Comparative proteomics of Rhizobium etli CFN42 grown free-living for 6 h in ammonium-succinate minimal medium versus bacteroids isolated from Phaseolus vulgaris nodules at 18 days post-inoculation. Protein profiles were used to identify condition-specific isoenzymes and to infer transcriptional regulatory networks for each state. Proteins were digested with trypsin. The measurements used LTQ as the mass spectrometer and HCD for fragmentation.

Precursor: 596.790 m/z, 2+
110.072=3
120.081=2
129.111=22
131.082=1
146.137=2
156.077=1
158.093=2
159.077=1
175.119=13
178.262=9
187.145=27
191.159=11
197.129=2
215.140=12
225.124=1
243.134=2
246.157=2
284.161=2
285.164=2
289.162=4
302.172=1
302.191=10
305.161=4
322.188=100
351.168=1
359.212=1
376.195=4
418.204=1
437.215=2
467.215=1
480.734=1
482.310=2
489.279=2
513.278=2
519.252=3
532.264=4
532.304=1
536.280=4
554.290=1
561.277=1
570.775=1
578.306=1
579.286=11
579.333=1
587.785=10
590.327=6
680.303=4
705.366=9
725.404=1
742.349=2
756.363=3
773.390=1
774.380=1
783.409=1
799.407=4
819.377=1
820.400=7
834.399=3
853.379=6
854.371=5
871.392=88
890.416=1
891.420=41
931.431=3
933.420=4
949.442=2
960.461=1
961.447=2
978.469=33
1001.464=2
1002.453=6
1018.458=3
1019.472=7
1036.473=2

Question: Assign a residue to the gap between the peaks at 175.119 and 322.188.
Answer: The spacing comes out at 147.069. That corresponds to phenylalanine (F), residue mass 147.068.

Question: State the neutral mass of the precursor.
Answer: A neutral mass of 1191.565 Da follows from (m/z − 1.00728) × 2.

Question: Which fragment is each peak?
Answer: 175.119: y1 +R, 322.188: y2 +F, 437.215: y3 +D, 680.303: y5 +NE, 532.264: y8^2 +LNR, 243.134: b2 +EL, 513.278: b4 +NR, 756.363: b6 +NE, 871.392: b7 +D, 1018.458: b8 +F, 158.093: y1-NH3, 305.161: y2-NH3, 819.377: y6-NH3, 933.420: y7-NH3, 467.215: y7-NH3^2, 225.124: b2-H2O, 853.379: b7-H2O, 854.371: b7-NH3, 215.140: a2, 587.785: precursor-H2O^2, 120.081: F immonium

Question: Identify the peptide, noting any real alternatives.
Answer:
- ELNRNEDFR [99%]

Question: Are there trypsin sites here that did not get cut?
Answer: 1, C-terminal to R4.